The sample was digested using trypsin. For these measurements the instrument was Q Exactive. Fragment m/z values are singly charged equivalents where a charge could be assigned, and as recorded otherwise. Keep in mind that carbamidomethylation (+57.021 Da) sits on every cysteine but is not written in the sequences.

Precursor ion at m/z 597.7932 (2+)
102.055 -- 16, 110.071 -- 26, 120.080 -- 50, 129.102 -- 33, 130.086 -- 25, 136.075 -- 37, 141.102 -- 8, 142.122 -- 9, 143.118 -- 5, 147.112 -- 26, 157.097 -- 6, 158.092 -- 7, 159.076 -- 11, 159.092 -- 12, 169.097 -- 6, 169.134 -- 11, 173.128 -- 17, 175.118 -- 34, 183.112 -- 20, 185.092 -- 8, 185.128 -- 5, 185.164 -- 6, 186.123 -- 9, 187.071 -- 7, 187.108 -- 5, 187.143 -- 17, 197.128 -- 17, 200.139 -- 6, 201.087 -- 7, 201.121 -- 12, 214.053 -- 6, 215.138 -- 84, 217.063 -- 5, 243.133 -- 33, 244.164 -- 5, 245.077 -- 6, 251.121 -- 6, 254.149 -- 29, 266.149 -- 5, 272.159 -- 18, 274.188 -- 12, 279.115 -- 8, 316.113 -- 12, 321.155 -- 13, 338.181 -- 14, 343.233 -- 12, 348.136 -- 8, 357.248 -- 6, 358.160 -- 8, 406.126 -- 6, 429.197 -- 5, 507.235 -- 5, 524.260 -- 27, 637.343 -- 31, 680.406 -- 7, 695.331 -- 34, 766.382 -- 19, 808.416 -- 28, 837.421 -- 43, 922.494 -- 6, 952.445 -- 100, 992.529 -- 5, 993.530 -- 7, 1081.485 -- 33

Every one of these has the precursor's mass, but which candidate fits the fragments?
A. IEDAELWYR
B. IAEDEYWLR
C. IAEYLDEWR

The answer is IEDAELWYR, option A. The b and y ion matches total 11 for A, 6 for B and 3 for C.

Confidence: 0.99
Assignments:
102.055  imm E
136.075  imm Y
158.092  y1-NH3
159.076  DA-CO internal
159.092  imm W
175.118  y1
187.071  DA internal
201.087  AE internal
215.138  a2
243.133  b2
245.077  ED internal
316.113  EDA internal
321.155  y2-NH3
338.181  y2
358.160  b3
429.197  b4
507.235  y3-NH3
524.260  y3
637.343  y4
766.382  y5
837.421  y6
952.445  y7
1081.485  y8